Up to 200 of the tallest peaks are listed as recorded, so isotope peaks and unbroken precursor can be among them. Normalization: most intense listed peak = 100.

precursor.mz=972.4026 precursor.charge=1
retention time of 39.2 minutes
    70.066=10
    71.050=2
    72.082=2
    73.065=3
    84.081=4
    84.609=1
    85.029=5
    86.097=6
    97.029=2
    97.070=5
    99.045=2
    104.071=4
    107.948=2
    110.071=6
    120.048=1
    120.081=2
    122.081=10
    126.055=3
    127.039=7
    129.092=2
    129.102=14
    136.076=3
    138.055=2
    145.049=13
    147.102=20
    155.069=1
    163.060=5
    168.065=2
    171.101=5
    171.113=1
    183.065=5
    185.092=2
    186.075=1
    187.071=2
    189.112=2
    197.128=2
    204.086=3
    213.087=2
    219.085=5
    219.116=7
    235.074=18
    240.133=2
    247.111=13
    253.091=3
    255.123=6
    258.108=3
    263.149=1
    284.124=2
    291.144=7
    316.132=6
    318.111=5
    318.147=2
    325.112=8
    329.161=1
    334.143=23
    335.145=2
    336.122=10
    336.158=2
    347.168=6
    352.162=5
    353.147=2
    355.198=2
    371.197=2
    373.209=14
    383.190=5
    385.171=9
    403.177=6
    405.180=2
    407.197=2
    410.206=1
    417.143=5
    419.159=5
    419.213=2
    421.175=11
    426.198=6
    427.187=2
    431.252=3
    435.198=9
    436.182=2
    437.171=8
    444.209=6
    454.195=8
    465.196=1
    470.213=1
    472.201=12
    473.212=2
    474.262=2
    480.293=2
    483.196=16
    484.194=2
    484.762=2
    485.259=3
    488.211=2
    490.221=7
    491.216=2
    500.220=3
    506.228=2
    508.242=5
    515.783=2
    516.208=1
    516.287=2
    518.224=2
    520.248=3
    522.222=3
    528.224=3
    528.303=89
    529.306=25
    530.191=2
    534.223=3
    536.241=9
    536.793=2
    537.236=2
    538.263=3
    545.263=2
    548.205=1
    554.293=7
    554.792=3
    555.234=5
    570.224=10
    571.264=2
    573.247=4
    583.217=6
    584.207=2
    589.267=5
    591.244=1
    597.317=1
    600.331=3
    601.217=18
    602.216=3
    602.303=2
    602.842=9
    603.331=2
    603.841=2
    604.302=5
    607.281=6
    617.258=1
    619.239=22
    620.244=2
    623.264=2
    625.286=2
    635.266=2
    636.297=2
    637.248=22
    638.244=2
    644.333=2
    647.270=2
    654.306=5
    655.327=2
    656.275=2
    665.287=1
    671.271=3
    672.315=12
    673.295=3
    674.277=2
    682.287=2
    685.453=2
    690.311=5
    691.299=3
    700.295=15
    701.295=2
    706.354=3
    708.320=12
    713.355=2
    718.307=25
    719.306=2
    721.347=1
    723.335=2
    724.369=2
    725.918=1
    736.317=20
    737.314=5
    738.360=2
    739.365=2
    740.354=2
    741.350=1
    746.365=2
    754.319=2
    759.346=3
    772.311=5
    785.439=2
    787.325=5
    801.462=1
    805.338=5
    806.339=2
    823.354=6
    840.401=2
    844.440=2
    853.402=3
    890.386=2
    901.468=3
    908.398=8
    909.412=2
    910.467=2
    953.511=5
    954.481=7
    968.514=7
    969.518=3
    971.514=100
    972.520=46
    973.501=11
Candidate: AETTSM(ox)VSM
Match probability: 0.99
PTMs: oxidation on M6
Formula: C37H65N9O17S2
Monoisotopic mass: 971.3940 Da
Intensity explained: 25%
Protein: Programmed cell death protein 10 (PDCD10, Q9BUL8)
Fragment matches: [(72.082, "V immonium"), (316.132, "int(SM(ox)V-H2O)"), (318.111, "int(TSM(ox)-H2O)"), (318.147, "y3-H2O"), (334.143, "int(SM(ox)V)"), (335.145, "int(SM(ox)V) isotope"), (336.122, "int(TSM(ox))"), (336.158, "y3"), (385.171, "b4-H2O"), (403.177, "b4"), (421.175, "int(SM(ox)VS)"), (437.171, "int(TTSM(ox))"), (472.201, "b5-H2O"), (483.196, "y4"), (490.221, "b5"), (506.228, "y5-CH4SO"), (570.224, "y5"), (573.247, "b6-CH4SO"), (619.239, "b6-H2O"), (620.244, "b6-H2O isotope"), (637.248, "b6"), (671.271, "y6"), (672.315, "b7-CH4SO"), (708.320, "a7"), (718.307, "b7-H2O"), (719.306, "b7-H2O isotope"), (736.317, "b7"), (737.314, "b7 isotope"), (754.319, "y7-H2O"), (759.346, "b8-CH4SO"), (772.311, "y7"), (805.338, "b8-H2O"), (806.339, "b8-H2O isotope"), (823.354, "b8"), (908.398, "parent-CH4SO")]

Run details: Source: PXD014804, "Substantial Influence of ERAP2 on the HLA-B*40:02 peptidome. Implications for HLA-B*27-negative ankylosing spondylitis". organism=Homo sapiens. There was no protease digestion in this experiment. The spectra come from Q Exactive, and fragmentation was by HCD.